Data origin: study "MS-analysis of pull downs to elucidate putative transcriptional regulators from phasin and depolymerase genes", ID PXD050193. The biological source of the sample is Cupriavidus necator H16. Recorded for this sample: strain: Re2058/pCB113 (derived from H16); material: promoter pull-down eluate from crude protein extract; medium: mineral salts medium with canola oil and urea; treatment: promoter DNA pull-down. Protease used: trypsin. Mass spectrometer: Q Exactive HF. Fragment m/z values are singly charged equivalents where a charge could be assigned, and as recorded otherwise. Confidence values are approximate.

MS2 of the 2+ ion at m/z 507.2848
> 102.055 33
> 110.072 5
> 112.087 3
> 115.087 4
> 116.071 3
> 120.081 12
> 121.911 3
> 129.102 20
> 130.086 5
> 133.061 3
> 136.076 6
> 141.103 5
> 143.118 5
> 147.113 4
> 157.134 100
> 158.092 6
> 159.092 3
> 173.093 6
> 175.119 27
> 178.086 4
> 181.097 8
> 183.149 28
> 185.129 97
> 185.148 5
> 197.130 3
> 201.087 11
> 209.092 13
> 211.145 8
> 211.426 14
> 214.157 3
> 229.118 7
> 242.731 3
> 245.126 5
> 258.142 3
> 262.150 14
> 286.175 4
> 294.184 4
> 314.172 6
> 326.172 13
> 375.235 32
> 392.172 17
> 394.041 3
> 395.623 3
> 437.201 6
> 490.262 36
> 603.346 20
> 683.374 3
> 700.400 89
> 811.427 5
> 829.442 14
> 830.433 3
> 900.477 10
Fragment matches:
102.055  imm(E)
112.087  imm(R-NH3)
157.134  a2
158.092  y1-NH3
173.093  AE-CO internal
175.119  y1
183.149  PI-CO internal
185.129  b2
201.087  AE internal
211.145  PI internal
229.118  ID internal
245.126  y2-NH3
262.150  y2
286.175  a3
314.172  b3
326.172  PID internal
375.235  y3
490.262  y4
603.346  y5
683.374  y6-NH3
700.400  y6
811.427  y7-H2O
829.442  y7
900.477  y8
Proposed sequence: LAEPIDLSR
Est. probability: 99%
Precursor error: -0.3 ppm | Explained intensity: 77% | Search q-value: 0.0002 | Source protein: Pilus assembly protein FimV (fimV, Q0K8H2)